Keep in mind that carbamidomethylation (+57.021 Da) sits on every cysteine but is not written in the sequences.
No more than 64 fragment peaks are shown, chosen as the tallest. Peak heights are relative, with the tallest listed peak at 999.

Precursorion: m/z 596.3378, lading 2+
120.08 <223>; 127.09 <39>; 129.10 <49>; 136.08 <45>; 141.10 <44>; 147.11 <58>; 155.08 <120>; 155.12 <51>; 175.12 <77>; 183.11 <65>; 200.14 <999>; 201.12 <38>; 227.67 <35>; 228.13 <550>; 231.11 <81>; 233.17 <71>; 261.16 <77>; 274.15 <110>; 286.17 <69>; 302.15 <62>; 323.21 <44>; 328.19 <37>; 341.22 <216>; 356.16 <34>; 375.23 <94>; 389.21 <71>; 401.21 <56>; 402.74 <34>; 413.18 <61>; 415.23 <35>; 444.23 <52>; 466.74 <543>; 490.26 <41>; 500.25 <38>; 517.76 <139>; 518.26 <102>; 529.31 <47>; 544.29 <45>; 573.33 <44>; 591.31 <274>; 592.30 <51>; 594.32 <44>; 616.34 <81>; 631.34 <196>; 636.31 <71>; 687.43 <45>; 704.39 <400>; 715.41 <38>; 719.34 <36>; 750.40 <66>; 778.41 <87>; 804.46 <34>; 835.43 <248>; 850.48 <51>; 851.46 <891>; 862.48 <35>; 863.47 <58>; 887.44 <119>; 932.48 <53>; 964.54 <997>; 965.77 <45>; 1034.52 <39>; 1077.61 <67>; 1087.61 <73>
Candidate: NILFLTDVTR, almost certain, 99%
PTMs: none
Calculated monoisotopic mass: 1190.6659 Da
Error: -4.1 ppm
Backbone bonds with an ion: 7 of 9
Organism: Homo sapiens
Specificity: one end was not made by the enzyme
Order not fixed by the main ion series: N1-I2, V8-T9
Matched peaks: imm. F 120.08 | y1 175.12 | internal VT-H2O 183.11 | a2 200.14 | internal VT 201.12 | b2 228.13 | internal LF-CO 233.17 | internal LF 261.16 | b3-H2O 323.21 | b3 341.22 | y3 375.23 | y4 490.26 | y5 591.31 | y6 704.39 | y7 851.46 | y8 964.54

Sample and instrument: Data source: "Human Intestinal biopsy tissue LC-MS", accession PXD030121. Sample: Homo sapiens. Experimental condition: material: colon biopsy tissue; clinical group: severe ulcerative colitis; treatment: none (no infliximab history). Digest: trypsin. Data were collected with HCD fragmentation on Orbitrap Exploris 480.